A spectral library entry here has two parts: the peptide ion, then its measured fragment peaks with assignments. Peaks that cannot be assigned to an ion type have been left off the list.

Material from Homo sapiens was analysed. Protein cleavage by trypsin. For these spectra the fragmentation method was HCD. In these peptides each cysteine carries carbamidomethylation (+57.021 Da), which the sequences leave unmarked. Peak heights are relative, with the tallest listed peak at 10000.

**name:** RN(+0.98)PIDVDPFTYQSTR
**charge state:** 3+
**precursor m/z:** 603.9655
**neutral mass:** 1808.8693
mz | Relative | ion
120.081 | 1017 | immonium F
136.076 | 1101 | immonium Y
175.119 | 849 | y1
187.108 | 564 | int. DV-CO
215.103 | 941 | int. DV
217.134 | 1929 | int. PF-CO
245.129 | 1042 | int. PF
272.136 | 1007 | b2
330.128 | 570 | int. DVD
346.176 | 770 | y3-NH3
363.198 | 1364 | y3
369.186 | 433 | b3
454.277 | 380 | a4
454.728 | 764 | b8^2
474.231 | 441 | y4-NH3
482.273 | 1368 | b4
500.248 | 2346 | y8^2
540.266 | 353 | int. PIDVD
578.791 | 4526 | b10^2
597.300 | 6470 | b5
636.305 | 750 | y5-H2O
654.321 | 4062 | y5
696.371 | 1682 | b6
755.368 | 7017 | y6
793.390 | 504 | b7-H2O
794.371 | 475 | b7-NH3
811.396 | 10000 | b7
884.428 | 506 | y7-H2O
902.435 | 2720 | y7
908.447 | 373 | b8
981.480 | 634 | y8-H2O
999.490 | 4021 | y8
1027.517 | 345 | a9
1055.517 | 557 | b9
1114.521 | 423 | y9
Match probability: 99%

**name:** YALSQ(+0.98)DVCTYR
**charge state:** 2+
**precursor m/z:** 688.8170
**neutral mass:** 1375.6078
mz | Relative | ion
136.077 | 5347 | immonium Y
175.120 | 832 | y1
207.115 | 6704 | a2
235.110 | 8564 | b2
348.194 | 998 | b3
417.215 | 385 | b4-H2O
439.235 | 857 | y3
925.382 | 1130 | y7-NH3
942.405 | 3320 | y7
1029.439 | 10000 | y8
1142.527 | 5029 | y9
1213.559 | 970 | y10
Match probability: 99%